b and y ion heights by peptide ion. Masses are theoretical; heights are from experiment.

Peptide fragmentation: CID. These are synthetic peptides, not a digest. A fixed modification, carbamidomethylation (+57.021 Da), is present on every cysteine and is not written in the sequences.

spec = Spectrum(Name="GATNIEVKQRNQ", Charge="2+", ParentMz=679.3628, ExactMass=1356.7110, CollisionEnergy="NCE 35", mz=[344.156,407.227,417.220,457.241,507.788,545.279,564.810,586.283,606.328,615.333,650.852,673.374,685.352,772.442,813.446,901.485,941.505,1014.569,1128.612], relInt=[300,200,1700,1000,1100,5698,4099,1800,600,8398,700,3701,600,6000,500,9999,1200,1400,400], ion=["b4+","b8++","y3+","b5+","y8++","y4+","y9++","b6+","b11++","y10++","y11++","y5+","b7+","y6+","b8+","y7+","b9+","y8+","y9+"])

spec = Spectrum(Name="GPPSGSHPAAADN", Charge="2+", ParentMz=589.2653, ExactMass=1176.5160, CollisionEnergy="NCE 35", mz=[248.088,252.134,310.643,319.125,339.166,348.159,390.162,396.188,420.186,461.199,463.702,465.725,483.220,512.228,523.239,558.252,560.755,620.279,695.311,717.331,782.343,788.369,839.364,859.406,926.396,930.443,1023.449,1045.470], relInt=[1999,500,300,800,1100,200,1600,400,200,1800,1899,4599,1800,7001,9999,6498,3899,5297,700,200,1300,2300,3798,3401,1300,2800,8300,1800], ion=["y2+","b3+","b7++","y3+","b4+","y7++","y4+","b5+","y9++","y5+","y10++","b11++","b6+","y11++","b12++","y6+","y12++","b7+","y7+","b8+","y8+","b9+","y9+","b10+","y10+","b11+","y11+","b12+"])

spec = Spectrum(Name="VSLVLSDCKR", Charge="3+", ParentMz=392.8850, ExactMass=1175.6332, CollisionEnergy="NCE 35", mz=[187.108,232.126,300.192,333.155,439.232,495.774,539.290], relInt=[900,600,200,300,2099,9999,4899], ion=["b2+","y3++","b3+","y5++","y7++","y8++","y9++"])

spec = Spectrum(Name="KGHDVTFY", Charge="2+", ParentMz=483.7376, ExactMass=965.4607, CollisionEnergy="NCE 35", mz=[182.081,186.124,269.143,319.666,323.183,329.150,391.179,393.201,430.197,438.210,529.266,537.278,638.326,644.293,781.352,785.394,838.373], relInt=[5200,400,200,400,1100,6801,200,9999,1400,1899,600,3798,8300,700,500,9999,700], ion=["y1+","b2+","b5++","b6++","b3+","y2+","y6++","b7++","y3+","b4+","y4+","b5+","b6+","y5+","y6+","b7+","y7+"])

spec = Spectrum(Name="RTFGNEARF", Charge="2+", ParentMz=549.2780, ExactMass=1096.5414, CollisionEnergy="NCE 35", mz=[166.086,258.156,288.648,322.187,353.169,393.224,405.224,462.246,466.738,471.227,522.267,576.289,636.310,693.331,705.331,776.369,840.400,941.448], relInt=[104,104,104,312,729,9999,312,312,6459,208,312,833,208,521,9477,1459,833,1459], ion=["y1+","b2+","b5++","y2+","b6++","y3+","b3+","b4+","b8++","y8++","y4+","b5+","y5+","y6+","b6+","b7+","y7+","y8+"])

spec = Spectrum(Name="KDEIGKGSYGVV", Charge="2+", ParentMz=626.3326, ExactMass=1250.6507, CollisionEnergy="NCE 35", mz=[244.129,355.198,373.172,486.256,489.748,518.259,543.277,562.285,567.793,581.293,671.372,709.388,728.394,766.409,815.426,879.493,978.489,1008.536,1035.510,1123.563,1134.579], relInt=[500,300,300,1100,200,200,9999,100,2900,200,900,200,400,3000,300,800,400,500,200,1300,100], ion=["b2+","y7++","b3+","b4+","b9++","b10++","b5+","y11++","b11++","y6+","b6+","y7+","b7+","y8+","b8+","y9+","b9+","y10+","b10+","y11+","b11+"])

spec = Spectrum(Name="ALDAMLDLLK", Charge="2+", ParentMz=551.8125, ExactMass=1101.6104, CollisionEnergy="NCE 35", mz=[185.128,260.197,300.155,301.200,371.193,373.281,459.752,488.308,502.233,516.294,601.392,615.317,730.344,732.432,803.470,843.428,918.496,956.512], relInt=[1700,700,1800,200,1600,800,300,2800,2700,500,5000,1800,600,4299,2700,1200,9999,2099], ion=["b2+","y2+","b3+","y5++","b4+","y3+","y8++","y4+","b5+","y9++","y5+","b6+","b7+","y6+","y7+","b8+","y8+","b9+"])

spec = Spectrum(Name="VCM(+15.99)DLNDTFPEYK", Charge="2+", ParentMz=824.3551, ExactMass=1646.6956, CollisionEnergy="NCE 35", mz=[260.106,310.176,407.142,439.219,522.169,536.271,635.253,683.340,694.806,749.296,774.821,784.388,864.323,899.415,965.370,1013.457,1112.439,1126.542,1209.491,1241.568,1338.534,1388.604,1501.597], relInt=[400,1000,200,200,500,9999,900,1700,500,600,1800,1100,600,1500,600,2600,3899,700,100,1100,500,1999,600], ion=["b2+","y2+","b3+","y3+","b4+","y4+","b5+","y5+","y11++","b6+","y12++","y6+","b7+","y7+","b8+","y8+","b9+","y9+","b10+","y10+","b11+","y11+","b12+"])

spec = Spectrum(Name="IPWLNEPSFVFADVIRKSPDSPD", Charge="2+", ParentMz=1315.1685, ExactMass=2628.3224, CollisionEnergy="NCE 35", mz=[397.223,510.307,530.209,617.241,624.350,745.336,753.393,901.437,937.478,938.976,943.004,1003.497,1007.051,1014.521,1050.568,1060.518,1084.546,1099.094,1113.590,1117.060,1156.607,1183.615,1200.123,1210.100,1228.617,1248.650,1258.626,1299.654,1330.683,1401.720,1446.722,1516.747,1545.791,1615.816,1692.859,1728.900,1779.891,1876.944,1885.001], relInt=[300,200,400,400,300,300,1600,1000,200,700,200,200,700,500,1600,800,200,100,3200,2199,9999,700,2400,3701,900,1300,1899,700,100,200,1800,1600,800,200,400,300,200,5200,500], ion=["b3+","b4+","y5+","y6+","b5+","y7+","b6+","y8+","b8+","y17++","b16++","y18++","b17++","y9+","b18++","y19++","b9+","b19++","y10+","y20++","b20++","b10+","b21++","y21++","y11+","b22++","y22++","y12+","b11+","b12+","y13+","b13+","y14+","b14+","y15+","b15+","y16+","y17+","b16+"])

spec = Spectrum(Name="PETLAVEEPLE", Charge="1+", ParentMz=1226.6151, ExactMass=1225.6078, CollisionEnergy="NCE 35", mz=[358.197,441.234,487.240,512.271,611.340,715.351,740.383,786.388,869.425,899.472,966.478,1000.520,1079.562], relInt=[300,300,200,900,2099,400,2400,500,9999,200,1300,300,5600], ion=["y3+","b4+","y4+","b5+","b6+","y6+","b7+","y7+","b8+","y8+","b9+","y9+","b10+"])

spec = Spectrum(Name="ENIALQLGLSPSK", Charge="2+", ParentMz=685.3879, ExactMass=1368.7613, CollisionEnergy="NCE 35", mz=[234.145,244.093,331.198,357.177,418.230,428.214,531.314,541.298,563.845,588.335,620.867,669.357,701.419,782.441,829.478,839.462,942.562,952.546,1013.599,1039.578,1126.683,1223.663], relInt=[500,600,5400,800,9999,700,1300,1300,400,5600,100,900,3798,1899,5600,700,3999,5097,4699,3899,1200,200], ion=["y2+","b2+","y3+","b3+","y4+","b4+","y5+","b5+","y11++","y6+","y12++","b6+","y7+","b7+","y8+","b8+","y9+","b9+","y10+","b10+","y11+","b12+"])